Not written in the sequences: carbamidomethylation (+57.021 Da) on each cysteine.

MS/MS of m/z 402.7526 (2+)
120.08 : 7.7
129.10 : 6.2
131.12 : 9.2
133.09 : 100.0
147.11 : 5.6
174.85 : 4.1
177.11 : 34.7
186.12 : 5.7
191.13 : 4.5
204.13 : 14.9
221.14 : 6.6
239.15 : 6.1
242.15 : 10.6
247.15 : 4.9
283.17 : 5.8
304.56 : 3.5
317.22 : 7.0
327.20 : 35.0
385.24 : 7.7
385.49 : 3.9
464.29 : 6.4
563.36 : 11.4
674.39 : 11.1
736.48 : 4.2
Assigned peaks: y1 +K 147.11; y2 +G 204.13; y3 +L 317.22; y4 +F 464.29; y5 +V 563.36; b2 +LQ 242.15; y1-H2O 129.10; y2-H2O 186.12; y6-NH3 674.39; immonium F 120.08
First choice: LQVFLGK
Match confidence: secure, 99%
Molecular formula: C39H65N9O9; Precursor error: +0.2 ppm; Matched intensity: 27%; Backbone bonds with an ion: 5 of 6; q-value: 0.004; Specificity: one end was not made by the enzyme

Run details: The sample was sourced from Homo sapiens. Sample details: material: laser-microdissected kidney biopsy tissue (FFPE); clinical group: idiopathic nephrotic syndrome. Proteolysis: trypsin. The mass spectrometer used was Orbitrap Exploris 480, with HCD as the fragmentation method.